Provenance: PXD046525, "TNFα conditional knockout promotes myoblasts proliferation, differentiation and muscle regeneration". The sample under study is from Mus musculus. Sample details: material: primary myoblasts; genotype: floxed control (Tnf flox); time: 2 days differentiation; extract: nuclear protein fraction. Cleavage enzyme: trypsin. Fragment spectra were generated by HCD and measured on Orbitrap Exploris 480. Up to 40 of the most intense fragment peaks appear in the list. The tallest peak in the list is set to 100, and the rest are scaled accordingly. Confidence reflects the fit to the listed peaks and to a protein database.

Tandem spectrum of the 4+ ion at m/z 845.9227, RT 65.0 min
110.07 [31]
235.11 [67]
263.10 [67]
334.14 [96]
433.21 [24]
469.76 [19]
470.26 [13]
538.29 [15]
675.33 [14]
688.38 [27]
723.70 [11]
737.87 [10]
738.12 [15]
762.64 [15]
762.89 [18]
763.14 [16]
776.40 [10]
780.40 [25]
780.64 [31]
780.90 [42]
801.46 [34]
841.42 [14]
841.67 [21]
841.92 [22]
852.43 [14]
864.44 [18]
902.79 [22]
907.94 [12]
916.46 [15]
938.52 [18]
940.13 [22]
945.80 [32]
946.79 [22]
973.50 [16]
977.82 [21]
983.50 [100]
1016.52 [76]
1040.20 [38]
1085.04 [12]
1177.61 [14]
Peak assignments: 688.38 = y6, 801.46 = y7, 938.52 = y8, 469.76 = y8^2+, 538.29 = y9^2+, 852.43 = y14^2+, 916.46 = y15^2+, 1016.52 = y17^2+, 1085.04 = y18^2+, 723.70 = y18^3+, 864.44 = y22^3+, 902.79 = y23^3+, 945.80 = y24^3+, 983.50 = y25^3+, 762.64 = y26^4+, 1040.20 = y27^3+, 780.40 = y27^4+, 263.10 = b2, 334.14 = b3, 433.21 = b4, 675.33 = b6, 907.94 = y15-NH3^2+, 235.11 = a2, 841.42 = precursor-H2O^4+, 841.67 = precursor-NH3^4+, 110.07 = imm H, 762.89 = y26^4+ M+1, 763.14 = y26^4+ M+2, 780.64 = y27^4+ M+1, 780.90 = y27^4+ M+2, 841.92 = precursor-NH3^4+ M+1
Proposed peptide: DFAVLEDHTLAHSLQEQEIEHHLASNIQR
Conf.: very strong, 99%
PTMs: none
Molecular formula: C146H226N44O49
Theoretical neutral mass: 3379.6545 Da
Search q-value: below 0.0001
Protein: Coiled-coil domain-containing protein 50 (Ccdc50, Q810U5)
Location: 20-48
Measured neutral mass: 3379.662 Da
Order not fixed by the main ion series: D1-F2, H8-A11, S13-L14, E16-E20, A24-R29